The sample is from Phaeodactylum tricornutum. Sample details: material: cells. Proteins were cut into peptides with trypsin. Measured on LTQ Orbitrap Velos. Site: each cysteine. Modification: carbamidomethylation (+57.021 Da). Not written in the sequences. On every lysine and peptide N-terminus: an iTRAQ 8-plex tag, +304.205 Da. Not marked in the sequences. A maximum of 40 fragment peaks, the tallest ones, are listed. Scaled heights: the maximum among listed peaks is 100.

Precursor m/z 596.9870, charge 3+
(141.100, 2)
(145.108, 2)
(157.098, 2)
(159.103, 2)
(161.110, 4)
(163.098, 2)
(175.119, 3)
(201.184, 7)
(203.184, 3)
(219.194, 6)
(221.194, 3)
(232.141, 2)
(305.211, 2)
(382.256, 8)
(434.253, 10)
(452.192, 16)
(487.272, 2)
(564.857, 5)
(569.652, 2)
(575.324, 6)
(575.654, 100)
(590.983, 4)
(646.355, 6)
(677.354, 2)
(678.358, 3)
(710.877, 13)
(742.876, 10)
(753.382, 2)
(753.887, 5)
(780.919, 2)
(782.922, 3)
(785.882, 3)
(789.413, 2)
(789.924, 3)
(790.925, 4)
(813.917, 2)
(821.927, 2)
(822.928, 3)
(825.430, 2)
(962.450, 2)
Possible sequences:
* EWGM[+15.9949]SDKVGR: 90%
Mods: oxidation on M4 | Precursor mass error: -3.2 ppm | Explained intensity: 55% | Cleavages seen: 5 of 9 | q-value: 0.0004 | From protein: AAA+ ATPase domain-containing protein (PHATRDRAFT_17504, B7FPI1) | Residues whose order the peaks leave open: W2-G3, M4-D6, K7-V8
Annotated peaks:
- 175.119: y1
- 232.141: y2
- 305.211: whole tag
- 382.256: y4^2+
- 434.253: b1
- 575.654: prec-CH4SO^3+
- 590.983: prec-H2O^3+
- 646.355: y9-CH4SO^2+
- 677.354: b3
- 678.358: y9^2+
- 962.450: b6-CH4SO